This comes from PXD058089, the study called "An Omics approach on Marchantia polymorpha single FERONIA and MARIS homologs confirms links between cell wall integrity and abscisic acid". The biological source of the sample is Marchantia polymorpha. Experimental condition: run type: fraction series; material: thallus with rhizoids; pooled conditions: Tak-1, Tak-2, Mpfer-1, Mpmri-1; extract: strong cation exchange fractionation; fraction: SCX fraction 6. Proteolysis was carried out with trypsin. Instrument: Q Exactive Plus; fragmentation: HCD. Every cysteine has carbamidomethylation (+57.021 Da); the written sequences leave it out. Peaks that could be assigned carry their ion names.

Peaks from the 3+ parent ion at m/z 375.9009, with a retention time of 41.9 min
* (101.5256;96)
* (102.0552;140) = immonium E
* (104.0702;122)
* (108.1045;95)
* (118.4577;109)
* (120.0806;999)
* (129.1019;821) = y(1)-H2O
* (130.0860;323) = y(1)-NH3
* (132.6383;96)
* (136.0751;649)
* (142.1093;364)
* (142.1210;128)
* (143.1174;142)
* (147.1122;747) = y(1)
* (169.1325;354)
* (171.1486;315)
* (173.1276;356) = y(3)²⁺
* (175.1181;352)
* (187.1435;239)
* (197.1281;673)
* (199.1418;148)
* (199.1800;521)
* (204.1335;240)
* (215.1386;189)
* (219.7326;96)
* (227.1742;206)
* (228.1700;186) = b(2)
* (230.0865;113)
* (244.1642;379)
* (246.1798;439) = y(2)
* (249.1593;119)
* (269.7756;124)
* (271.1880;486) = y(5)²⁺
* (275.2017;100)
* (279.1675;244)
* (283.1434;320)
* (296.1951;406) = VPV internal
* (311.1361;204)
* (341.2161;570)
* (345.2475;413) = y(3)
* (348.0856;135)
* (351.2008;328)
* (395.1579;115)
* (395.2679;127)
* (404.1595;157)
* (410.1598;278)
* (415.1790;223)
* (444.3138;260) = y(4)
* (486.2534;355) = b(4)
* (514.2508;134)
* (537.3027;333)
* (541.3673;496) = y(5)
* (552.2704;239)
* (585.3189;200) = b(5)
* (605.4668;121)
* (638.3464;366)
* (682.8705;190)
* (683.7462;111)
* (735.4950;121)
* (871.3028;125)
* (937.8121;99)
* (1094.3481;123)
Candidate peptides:
1) VKEEVPVVVK | 0.99
Elemental formula: C52H92N12O15
Matched intensity: 33%
Bonds covered: 7 of 9
From protein: DNA-directed RNA polymerase III subunit RPC5 (AXG93_2584s1190, A0A176VJC8)
Protein positions: 137-146
Protein's organism: Marchantia polymorpha
Order taken from the database: V1-K2